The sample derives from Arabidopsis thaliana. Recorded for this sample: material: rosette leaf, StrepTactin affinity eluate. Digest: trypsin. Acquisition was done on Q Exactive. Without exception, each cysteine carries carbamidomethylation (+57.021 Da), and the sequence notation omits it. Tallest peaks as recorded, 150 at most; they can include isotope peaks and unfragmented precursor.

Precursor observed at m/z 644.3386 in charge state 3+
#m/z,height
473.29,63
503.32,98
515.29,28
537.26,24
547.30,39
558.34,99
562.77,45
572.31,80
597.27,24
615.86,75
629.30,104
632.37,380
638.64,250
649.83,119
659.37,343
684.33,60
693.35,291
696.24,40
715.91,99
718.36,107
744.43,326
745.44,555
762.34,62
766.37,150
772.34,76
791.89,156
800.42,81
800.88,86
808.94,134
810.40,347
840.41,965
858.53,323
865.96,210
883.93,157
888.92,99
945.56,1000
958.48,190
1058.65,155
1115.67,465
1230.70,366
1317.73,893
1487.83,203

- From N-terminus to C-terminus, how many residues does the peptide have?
  18 amino acid residues.

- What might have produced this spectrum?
  AENEGLSDGLSLIEEVKK
Probability correct: 0.99

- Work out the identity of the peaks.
  y8^2 at 473.29; y4 at 503.32; y10^2 at 558.34; y11^2 at 615.86; y5 at 632.37; y12^2 at 659.37; y13^2 at 715.91; y14^2 at 744.43; y6 at 745.44; y15-17^2 at 800.42; y15^2 at 808.94; y7 at 858.53; y16^2 at 865.96; y8 at 945.56; y9 at 1058.65; y10 at 1115.67; y11 at 1230.70; y12 at 1317.73; y14 at 1487.83

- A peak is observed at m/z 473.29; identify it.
  You are looking at y8^2 at m/z 473.29, which corresponds to the last 8 residues (SLIEEVKK), charge 2+.

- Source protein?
  Thylakoid lumenal 29 kDa protein, chloroplastic (TL29, P82281), residues 149 to 166 (shared; other genes: 2).